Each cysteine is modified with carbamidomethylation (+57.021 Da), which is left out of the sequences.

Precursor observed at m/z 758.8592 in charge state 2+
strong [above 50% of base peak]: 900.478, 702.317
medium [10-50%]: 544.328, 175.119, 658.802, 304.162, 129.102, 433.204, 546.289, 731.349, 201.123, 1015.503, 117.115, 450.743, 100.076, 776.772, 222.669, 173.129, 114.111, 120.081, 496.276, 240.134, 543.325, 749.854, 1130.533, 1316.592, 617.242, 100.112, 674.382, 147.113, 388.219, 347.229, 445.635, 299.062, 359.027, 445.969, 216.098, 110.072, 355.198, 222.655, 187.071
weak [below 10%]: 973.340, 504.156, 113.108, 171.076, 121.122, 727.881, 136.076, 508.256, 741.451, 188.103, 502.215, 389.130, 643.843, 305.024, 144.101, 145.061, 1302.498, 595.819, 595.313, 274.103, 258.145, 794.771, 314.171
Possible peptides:
* LSGEDDPEKIEER - 99%
Elemental formula: C62H101N17O27
Calculated mass: 1515.7053 Da
Intensity explained: 53%
Bonds covered: 11 of 12
Protein match: TBC1 domain family member 4 (TBC1D4, O60343)
Protein's organism: Homo sapiens
Stretches of unproven order: P7-E8
Ions assigned:
y(7) 900.478
y(12)^2+ 702.317
y(1) 175.119
y(11)^2+ 658.802
y(2) 304.162
y(3) 433.204
y(4) 546.289
b(2) 201.123
y(8) 1015.503
y(7)^2+ 450.743
a(2) 173.129
b(3)-H2O 240.134
precursor-H2O^2+ 749.854
y(9) 1130.533
y(11) 1316.592
b(6) 617.242
y(5) 674.382
internal PEK 355.198
internal GE 187.071
y(8)^2+ 508.256
b(5) 502.215
internal SGED 389.130
internal SG 145.061
internal SGE 274.103
b(3) 258.145

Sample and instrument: organism=Homo sapiens. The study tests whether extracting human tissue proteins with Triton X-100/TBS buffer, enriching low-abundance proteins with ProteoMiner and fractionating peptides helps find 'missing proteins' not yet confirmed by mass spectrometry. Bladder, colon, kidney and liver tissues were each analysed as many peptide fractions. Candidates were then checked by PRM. Recorded for this sample: material: kidney tissue; method: LC-MS/MS, Q Exactive HF. These are HCD spectra.